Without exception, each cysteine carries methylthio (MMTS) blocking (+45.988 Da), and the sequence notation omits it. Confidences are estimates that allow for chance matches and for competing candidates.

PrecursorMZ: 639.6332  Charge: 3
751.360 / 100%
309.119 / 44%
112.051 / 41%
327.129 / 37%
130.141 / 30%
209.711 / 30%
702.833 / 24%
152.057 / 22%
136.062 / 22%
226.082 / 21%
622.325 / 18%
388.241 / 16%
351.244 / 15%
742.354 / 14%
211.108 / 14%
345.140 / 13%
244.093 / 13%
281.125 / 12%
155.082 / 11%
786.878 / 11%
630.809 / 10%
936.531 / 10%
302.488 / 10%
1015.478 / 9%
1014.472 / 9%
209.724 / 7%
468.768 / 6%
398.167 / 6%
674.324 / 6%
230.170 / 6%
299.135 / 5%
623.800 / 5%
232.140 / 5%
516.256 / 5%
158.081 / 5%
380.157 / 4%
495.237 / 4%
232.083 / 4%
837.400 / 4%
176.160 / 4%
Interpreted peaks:
232.140  y2 +GR
388.241  y3 +R
516.256  y9^2
623.800  y12^2 +SGA
674.324  y13^2 +T
702.833  y14^2 +G
751.360  y15^2 +P
786.878  y16^2 +A
837.400  y17^2 +T
244.093  b2 +EN
345.140  b3 +T
1014.472  y9-NH3
742.354  y15-H2O^2
226.082  b2-H2O
327.129  b3-H2O
398.167  b4-H2O
155.082  int. PG
1015.478  y9-NH3 M+1
Peptide: ENTAPGTSGAPSWTGDRGR
Estimated confidence: very strong
PTMs: none | Formula: C78H121N27O30 | Calculated monoisotopic mass: 1915.8773 Da | Precursor mass error: +0.3 ppm | Matched intensity: 49% | Source protein: DNA topoisomerase 3-alpha (TOP3A, Q13472) | Location: 938-956 | Taxon: Homo sapiens | Order not fixed by the main ion series: E1-N2, S8-A10, P11-D16, G18-R19

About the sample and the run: Biological source: Homo sapiens. Recorded for this sample: strain: Flp-In T-REx 293; material: mitochondria; genotype: inducible expression of C-terminally tagged wild type TOP3A; time: 2 days induction; extract: affinity pulldown of TOP3A C-terminal cleavage fragment; method: N-terminal TMT labelling, semi-tryptic, Q Exactive HF. The sample was digested using trypsin. The spectra were recorded with HCD fragmentation.